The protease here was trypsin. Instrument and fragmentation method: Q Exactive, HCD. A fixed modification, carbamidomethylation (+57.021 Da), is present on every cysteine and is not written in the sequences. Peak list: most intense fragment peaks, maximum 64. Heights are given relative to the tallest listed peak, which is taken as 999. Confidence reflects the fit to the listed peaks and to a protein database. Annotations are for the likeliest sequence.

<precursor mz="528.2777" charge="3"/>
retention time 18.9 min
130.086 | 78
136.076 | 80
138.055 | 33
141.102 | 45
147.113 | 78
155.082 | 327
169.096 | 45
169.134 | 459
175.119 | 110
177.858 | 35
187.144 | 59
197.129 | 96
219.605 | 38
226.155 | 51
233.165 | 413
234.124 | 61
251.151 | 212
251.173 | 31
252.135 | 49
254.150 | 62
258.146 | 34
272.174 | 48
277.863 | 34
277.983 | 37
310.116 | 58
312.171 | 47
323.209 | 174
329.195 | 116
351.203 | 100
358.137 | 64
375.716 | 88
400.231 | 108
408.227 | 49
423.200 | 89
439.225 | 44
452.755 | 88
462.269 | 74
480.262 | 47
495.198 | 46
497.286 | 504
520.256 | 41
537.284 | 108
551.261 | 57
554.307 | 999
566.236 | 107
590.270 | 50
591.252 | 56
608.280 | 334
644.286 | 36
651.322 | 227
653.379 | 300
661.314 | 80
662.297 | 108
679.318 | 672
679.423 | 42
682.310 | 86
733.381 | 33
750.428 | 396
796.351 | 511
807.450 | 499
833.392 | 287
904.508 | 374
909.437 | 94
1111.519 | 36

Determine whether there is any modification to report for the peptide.
The answer is no.

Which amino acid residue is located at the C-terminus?
R, arginine.

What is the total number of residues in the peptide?
It has 17 residues.

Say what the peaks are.
- y6, 554.307
- b7, 679.318
- y5, 497.286
- y9, 807.450
- int. PV-CO, 169.134
- y8, 750.428
- y10, 904.508
- b6, 608.280
- int. PG, 155.082
- y7, 653.379
- b9, 833.392
- a7, 651.322
- b2, 251.151
- y3, 329.195
- y1, 175.119
- y4, 400.231
- y6-NH3, 537.284
- b7-NH3, 662.297
- int. PGPV, 351.203
- int. PV, 197.129
- b4, 423.200
- y8++, 375.716
- y10++, 452.755
- b7-H2O, 661.314
- int. GDQG, 358.137
- int. GPV, 254.150
- int. HGD, 310.116
- b5, 551.261
- b6-NH3, 591.252
- b6-H2O, 590.270
- int. PGP, 252.135
- int. PGPVG, 408.227
- y2, 272.174
- y5-NH3, 480.262
- y3-NH3, 312.171
- int. AP, 169.096
- int. AP-CO, 141.102

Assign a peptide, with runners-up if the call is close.
LHGDQGAPGPVGPAGPR (confidence 99%)

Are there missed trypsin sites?
Missed cleavages: none.

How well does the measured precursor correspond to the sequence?
Theoretical m/z 528.2743; mass error +6.4 ppm.